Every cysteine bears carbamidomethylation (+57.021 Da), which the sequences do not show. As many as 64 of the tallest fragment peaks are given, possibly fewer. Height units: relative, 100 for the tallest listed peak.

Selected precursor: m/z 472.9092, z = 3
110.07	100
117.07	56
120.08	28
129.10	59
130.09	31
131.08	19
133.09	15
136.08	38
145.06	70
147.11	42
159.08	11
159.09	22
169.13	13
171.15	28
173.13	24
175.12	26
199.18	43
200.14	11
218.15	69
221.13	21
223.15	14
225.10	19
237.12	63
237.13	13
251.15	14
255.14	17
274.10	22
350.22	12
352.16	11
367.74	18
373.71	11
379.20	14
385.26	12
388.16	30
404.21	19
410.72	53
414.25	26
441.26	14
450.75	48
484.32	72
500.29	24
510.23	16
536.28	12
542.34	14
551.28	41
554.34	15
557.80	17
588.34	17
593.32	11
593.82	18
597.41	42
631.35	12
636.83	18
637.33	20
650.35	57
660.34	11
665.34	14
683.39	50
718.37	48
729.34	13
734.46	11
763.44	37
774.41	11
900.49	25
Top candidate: SGSADVHIVFGEAK - 99%
Modifications: none
Calculated monoisotopic mass: 1415.7045 Da
Share of listed intensity explained: 51%
Bond coverage: 12 of 13
Residues the ladder does not order: G11-E12
Identified fragments:
mz,ion
147.11,y1 +K
218.15,y2 +A
404.21,y4 +GE
551.28,y5 +F
650.35,y6 +V
763.44,y7 +I
900.49,y8 +H
450.75,y8^2
500.29,y9^2 +V
557.80,y10^2 +D
593.32,y11^2 +A
636.83,y12^2 +S
665.34,y13^2 +G
145.06,b2 +SG
129.10,y1-18
130.09,y1-17
200.14,y2-18
117.07,a2
131.08,int(SA-28)
159.08,int(SA)
223.15,int(HI-28)
237.13,int(VH)
251.15,int(HI)
274.10,int(SAD)
350.22,int(VHI)
352.16,int(DVH)
110.07,immonium H
120.08,immonium F
637.33,y12^2 13C

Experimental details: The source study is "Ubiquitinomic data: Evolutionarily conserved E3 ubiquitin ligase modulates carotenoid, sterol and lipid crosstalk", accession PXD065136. Source organism: Phaffia rhodozyma. Recorded for this sample: strain: CBS 6938; genotype: wild type; material: cells; time: 12 h culture; extract: K-ε-GG ubiquitin remnant peptide enrichment. Protein digestion was performed with trypsin. Data were collected with HCD fragmentation on Q Exactive HF-X.